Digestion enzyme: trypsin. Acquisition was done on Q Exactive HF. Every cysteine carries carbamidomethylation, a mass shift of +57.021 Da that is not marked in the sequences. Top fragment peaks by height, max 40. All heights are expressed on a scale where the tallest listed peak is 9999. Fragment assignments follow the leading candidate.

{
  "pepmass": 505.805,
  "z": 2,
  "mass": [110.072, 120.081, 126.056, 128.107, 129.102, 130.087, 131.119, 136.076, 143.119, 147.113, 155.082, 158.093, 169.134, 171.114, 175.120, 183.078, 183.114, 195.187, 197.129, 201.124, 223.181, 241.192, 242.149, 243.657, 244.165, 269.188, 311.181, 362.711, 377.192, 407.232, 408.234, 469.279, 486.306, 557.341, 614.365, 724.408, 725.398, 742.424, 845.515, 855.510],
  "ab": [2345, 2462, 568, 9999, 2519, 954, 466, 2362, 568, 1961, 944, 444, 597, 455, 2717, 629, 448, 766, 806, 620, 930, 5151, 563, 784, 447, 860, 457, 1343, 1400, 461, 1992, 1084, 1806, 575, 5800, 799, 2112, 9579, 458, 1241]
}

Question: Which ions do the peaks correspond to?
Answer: 175.12 y1; 486.31 y4; 243.66 y4 2+; 557.34 y5; 614.37 y6; 742.42 y7; 855.51 y8; 269.19 b2; 158.09 y1-NH3; 469.28 y4-NH3; 724.41 y7-H2O; 725.40 y7-NH3; 362.71 y7-H2O 2+; 128.11 a1; 241.19 a2; 242.15 int IQ

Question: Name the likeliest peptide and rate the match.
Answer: [+42.0106]-LIQGAPTIR (fairly high)